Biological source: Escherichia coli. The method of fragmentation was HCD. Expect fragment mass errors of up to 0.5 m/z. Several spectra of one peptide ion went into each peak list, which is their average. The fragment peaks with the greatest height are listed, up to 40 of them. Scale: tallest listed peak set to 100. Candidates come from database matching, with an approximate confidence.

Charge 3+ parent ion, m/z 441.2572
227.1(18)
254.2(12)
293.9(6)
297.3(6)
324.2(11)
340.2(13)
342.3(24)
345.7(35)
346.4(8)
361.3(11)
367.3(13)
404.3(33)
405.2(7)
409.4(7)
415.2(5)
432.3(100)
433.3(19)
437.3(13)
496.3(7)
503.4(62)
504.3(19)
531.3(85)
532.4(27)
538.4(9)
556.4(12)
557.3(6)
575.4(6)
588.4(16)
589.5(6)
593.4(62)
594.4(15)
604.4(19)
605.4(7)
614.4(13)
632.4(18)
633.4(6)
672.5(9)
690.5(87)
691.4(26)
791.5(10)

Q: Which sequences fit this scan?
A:
#1 RGFAVTPPEL[Label:13C(6)]TK, secure

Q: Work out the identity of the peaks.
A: 297.3: y5++, 345.7: y6++, 361.3: b3, 367.3: y3, 404.3: a4, 415.2: b4-NH3, 432.3: b4, 433.3: b4 iso1, 496.3: y4, 503.4: a5, 531.3: b5, 532.4: b5 iso1, 575.4: y5-H2O, 588.4: b11++, 593.4: y5, 594.4: y5 iso1, 614.4: b6-H2O, 632.4: b6, 633.4: b6 iso1, 672.5: y6-H2O, 690.5: y6, 691.4: y6 iso1, 791.5: y7

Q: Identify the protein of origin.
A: 2,3-bisphosphoglycerate-dependent phosphoglycerate mutase (gpmA, P62707), residues 117 to 128.